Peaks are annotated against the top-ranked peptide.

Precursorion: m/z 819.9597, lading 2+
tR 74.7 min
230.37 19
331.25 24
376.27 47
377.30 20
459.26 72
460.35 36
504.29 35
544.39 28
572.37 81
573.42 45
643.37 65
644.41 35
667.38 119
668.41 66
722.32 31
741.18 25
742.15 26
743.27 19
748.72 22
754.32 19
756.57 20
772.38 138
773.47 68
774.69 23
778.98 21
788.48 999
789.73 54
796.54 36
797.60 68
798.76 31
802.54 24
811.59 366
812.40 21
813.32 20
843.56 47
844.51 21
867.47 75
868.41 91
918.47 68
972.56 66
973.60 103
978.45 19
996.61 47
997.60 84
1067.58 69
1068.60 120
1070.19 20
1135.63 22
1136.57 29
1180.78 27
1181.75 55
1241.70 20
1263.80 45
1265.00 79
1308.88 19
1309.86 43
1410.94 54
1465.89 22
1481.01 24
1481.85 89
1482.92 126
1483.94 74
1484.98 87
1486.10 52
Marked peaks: {"376.27": "y1 +K(+229.16)", "504.29": "y2 +Q", "667.38": "y3 +Y", "796.54": "y4 +E", "867.47": "y5 +A", "996.61": "y6 +E", "1067.58": "y7 +A", "331.25": "b1 +(+229.16)-T", "459.26": "b2 +Q", "572.37": "b3 +L", "643.37": "b4 +A", "772.38": "b5 +E", "843.56": "b6 +A", "972.56": "b7 +E", "1135.63": "b8 +Y", "978.45": "y6-18", "754.32": "b5-18", "544.39": "a3", "644.41": "b4 M+1", "668.41": "y3 M+1", "773.47": "b5 M+1", "844.51": "b6 M+1"}
Plausible peptides: {"(+229.16)-TQLAEAEYQK(+229.16)": "near certain"}
PTMs: a TMT 6/10/11-plex tag on the N-terminus and a TMT 6/10/11-plex tag on K10; Elemental formula: C67[13C]8H121N15[15N]2O23; Calculated mass: 1637.9030 Da; Bond coverage: 9 of 9; Species: Paratrimastix pyriformis; Observed mass: 1637.905 Da; Order not shown by the fragments: none

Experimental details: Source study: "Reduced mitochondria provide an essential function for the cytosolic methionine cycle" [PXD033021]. The sample was taken from Paratrimastix pyriformis. Experimental condition: material: cells; tmt channels: differential centrifugation subcellular fractions (LOPIT). The proteins were cleaved with trypsin. Note that the data were acquired on Orbitrap Fusion with CID fragmentation. Fragment tolerance: 0.5 m/z.